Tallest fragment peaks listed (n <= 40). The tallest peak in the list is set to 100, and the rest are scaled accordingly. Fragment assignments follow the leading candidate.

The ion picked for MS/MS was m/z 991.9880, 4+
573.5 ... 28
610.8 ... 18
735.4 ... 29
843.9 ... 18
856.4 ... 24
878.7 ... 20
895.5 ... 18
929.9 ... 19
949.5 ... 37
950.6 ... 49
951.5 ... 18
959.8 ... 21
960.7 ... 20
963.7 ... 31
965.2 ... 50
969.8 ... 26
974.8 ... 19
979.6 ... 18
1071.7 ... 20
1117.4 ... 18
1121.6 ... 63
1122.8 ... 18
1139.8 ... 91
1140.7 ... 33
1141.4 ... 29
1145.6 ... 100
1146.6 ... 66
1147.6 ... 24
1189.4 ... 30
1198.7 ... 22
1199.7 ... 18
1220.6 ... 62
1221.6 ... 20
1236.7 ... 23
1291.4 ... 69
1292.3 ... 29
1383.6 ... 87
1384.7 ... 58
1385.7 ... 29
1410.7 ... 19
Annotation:
  735.4 y5
  949.5 y7
  1145.6 y9
  573.5 y9 2+
  843.9 y14 2+
  950.6 y16 2+
  1291.4 y22 2+
  1220.6 b10
  610.8 b10 2+
  1383.6 b11
  1139.8 b19 2+
  1189.4 b20 2+
  1121.6 y19 2+ or b9
  1146.6 y9 M+1
  1221.6 b10 M+1
  1384.7 b11 M+1
Sequences that fit:
- EGILQYC[Carbamidomethyl]QEVYPELQITNVVEANQPVTIQNWC[Carbamidomethyl]K with an M+1 precursor | 45%
- EGILQYC[Carbamidomethyl]QEVYPELQITN[Deamidated]VVEANQPVTIQNWC[Carbamidomethyl]K | 15%
- EGILQYC[Carbamidomethyl]QEVYPELQ[Deamidated]ITNVVEANQPVTIQNWC[Carbamidomethyl]K | 15%
Neutral mass: 3963.923 Da (M+1 peak)

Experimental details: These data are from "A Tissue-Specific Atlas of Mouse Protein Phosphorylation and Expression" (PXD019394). The biological material was derived from Mus musculus. Experimental condition: run type: fraction series; material: brain; extract: whole proteome, in-gel tryptic digest; fraction: 5. Protease: trypsin. Fragmentation by CID; spectra measured on LTQ Orbitrap. Fragment tolerance: 0.5 m/z.